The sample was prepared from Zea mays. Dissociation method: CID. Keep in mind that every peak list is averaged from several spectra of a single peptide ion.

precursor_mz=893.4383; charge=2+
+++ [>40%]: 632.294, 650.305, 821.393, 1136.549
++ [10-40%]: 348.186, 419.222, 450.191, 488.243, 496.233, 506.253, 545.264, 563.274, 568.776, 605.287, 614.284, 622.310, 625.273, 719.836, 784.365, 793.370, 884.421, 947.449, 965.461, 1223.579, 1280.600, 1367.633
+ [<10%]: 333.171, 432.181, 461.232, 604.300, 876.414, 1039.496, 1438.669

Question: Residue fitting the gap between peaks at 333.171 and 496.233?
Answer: The interval measures 163.062 and matches tyrosine (Y), residue mass 163.063.

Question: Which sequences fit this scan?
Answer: SIFASGSPFAPVEYEGK
Confidence in the match: 99%

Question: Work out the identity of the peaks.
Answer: 1136.549: y(10), 821.393: y(7), 650.305: b(7), 632.294: b(7)-H2O, 793.370: y(15)++, 348.186: b(3), 419.222: b(4), 965.461: b(10), 1280.600: y(12), 884.421: precursor-H2O++, 506.253: b(5), 496.233: y(4), 1367.633: y(13), 622.310: a(7), 625.273: y(5), 1223.579: y(11), 563.274: b(6), 545.264: b(6)-H2O, 488.243: b(5)-H2O, 719.836: y(14)++, 947.449: b(10)-H2O, 784.365: y(15)-H2O++, 568.776: y(10)++, 333.171: y(3), 1039.496: y(9), 876.414: b(9)-H2O, 1438.669: y(14)

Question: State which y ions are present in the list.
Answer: y3, y4, y5, y7, y9, y10, y11, y12, y13, y14 and y15.